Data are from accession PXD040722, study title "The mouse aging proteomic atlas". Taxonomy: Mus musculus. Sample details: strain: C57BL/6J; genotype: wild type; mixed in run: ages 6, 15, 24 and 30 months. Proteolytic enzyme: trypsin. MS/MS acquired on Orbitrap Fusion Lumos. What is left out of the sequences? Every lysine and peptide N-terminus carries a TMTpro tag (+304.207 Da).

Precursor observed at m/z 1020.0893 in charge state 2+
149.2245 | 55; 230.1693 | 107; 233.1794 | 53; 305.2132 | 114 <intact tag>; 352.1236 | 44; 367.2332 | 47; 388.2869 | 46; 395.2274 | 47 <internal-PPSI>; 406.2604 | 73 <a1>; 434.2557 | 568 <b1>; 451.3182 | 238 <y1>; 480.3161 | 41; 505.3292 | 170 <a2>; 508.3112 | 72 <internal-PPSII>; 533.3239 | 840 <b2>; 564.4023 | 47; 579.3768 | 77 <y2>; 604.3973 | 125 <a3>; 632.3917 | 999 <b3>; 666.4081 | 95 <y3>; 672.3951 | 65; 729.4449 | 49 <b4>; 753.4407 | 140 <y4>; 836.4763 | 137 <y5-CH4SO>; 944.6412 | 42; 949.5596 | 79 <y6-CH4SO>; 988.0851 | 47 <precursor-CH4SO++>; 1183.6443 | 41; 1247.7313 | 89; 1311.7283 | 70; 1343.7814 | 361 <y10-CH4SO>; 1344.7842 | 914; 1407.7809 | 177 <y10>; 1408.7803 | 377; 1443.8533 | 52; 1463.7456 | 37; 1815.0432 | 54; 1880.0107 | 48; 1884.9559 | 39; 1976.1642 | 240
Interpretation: EVVPPSIIM[Oxidation]SSQK
How sure: secure
Next best: nothing close
Modifications: oxidation on M9
Elemental formula: C78[13C]14H157N17[15N]4O27S
Bond coverage: 8 of 12
Protein match: NADH dehydrogenase [ubiquinone] 1 alpha subcomplex subunit 7 (Ndufa7, Q9Z1P6)
Position in protein: 62-74
Observed mass: 2038.164 Da
Order not fixed by the main ion series: P5-M9